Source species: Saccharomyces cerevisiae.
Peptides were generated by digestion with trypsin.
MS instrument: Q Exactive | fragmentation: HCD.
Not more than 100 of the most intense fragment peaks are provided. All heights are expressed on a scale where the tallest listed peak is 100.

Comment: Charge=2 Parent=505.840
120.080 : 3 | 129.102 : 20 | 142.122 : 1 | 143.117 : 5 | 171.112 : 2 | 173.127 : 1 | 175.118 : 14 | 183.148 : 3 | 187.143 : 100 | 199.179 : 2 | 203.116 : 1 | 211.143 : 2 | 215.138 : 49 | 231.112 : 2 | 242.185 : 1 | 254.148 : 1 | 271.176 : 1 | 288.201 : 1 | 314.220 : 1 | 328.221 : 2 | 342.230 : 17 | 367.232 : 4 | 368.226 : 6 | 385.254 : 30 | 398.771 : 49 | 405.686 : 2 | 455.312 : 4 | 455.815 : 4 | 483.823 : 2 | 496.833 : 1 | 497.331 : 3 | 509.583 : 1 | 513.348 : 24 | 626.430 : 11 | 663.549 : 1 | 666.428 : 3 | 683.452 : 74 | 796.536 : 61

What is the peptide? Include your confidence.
{"TLLGLKPLR": "99%"}

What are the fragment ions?
- y(1)+, 175.118
- y(2)+, 288.201
- y(3)+, 385.254
- y(4)+, 513.348
- y(6)+, 683.452
- y(6)++, 342.230
- y(7)+, 796.536
- y(7)++, 398.771
- y(8)++, 455.312
- b(2)+, 215.138
- b(3)+, 328.221
- y(2)-NH3+, 271.176
- y(3)-NH3+, 368.226
- y(6)-NH3+, 666.428
- b(4)-H2O+, 367.232
- a(2)+, 187.143
- precursor-H2O++, 496.833
- LG-CO internal, 143.117
- LG internal, 171.112
- PL-CO internal, 183.148
- PL internal, 211.143
- LK internal, 242.185
- y(8)++ 13C, 455.815